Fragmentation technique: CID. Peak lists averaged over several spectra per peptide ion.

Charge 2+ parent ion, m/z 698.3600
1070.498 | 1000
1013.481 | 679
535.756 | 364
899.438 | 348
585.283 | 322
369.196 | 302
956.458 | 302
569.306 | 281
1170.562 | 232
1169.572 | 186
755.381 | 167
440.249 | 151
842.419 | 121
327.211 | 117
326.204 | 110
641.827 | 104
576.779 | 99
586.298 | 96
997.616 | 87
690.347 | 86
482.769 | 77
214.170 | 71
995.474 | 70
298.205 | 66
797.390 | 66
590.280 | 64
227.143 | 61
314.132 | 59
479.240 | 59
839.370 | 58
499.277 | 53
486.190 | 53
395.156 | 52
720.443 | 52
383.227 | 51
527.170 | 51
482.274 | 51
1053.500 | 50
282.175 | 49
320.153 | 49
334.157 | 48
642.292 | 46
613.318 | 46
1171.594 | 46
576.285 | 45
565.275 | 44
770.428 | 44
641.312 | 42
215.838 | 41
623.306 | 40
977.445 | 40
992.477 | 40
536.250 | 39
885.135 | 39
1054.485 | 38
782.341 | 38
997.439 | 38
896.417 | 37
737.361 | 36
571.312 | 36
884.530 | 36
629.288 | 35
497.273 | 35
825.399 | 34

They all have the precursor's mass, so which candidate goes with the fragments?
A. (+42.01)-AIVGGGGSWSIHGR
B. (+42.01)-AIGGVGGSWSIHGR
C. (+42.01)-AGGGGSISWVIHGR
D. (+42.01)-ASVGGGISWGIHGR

A
In terms of matched b and y ions, the counts are 19 for A, 14 for B, 5 for C and 3 for D.

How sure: confident, 99%
Fragment annotation: {"b2": 227.14, "a3": 298.21, "b3": 326.20, "y3": 369.20, "b4": 383.23, "b5": 440.25, "y4": 482.27, "b6": 497.27, "y11++": 535.76, "y11++ M+1": 536.25, "y5": 569.31, "y12-H2O++": 576.29, "y12-NH3++": 576.78, "y12++": 585.28, "a8": 613.32, "b8-H2O": 623.31, "b8": 641.31, "y13++": 641.83, "y6-H2O": 737.36, "y6": 755.38, "y7-NH3": 825.40, "y7": 842.42, "b10-H2O": 896.42, "y8": 899.44, "y9": 956.46, "y10-H2O": 995.47, "y10": 1013.48, "y11-NH3": 1053.50, "y11-NH3 M+1": 1054.49, "y11": 1070.50, "y12": 1169.57, "y12 M+1": 1170.56}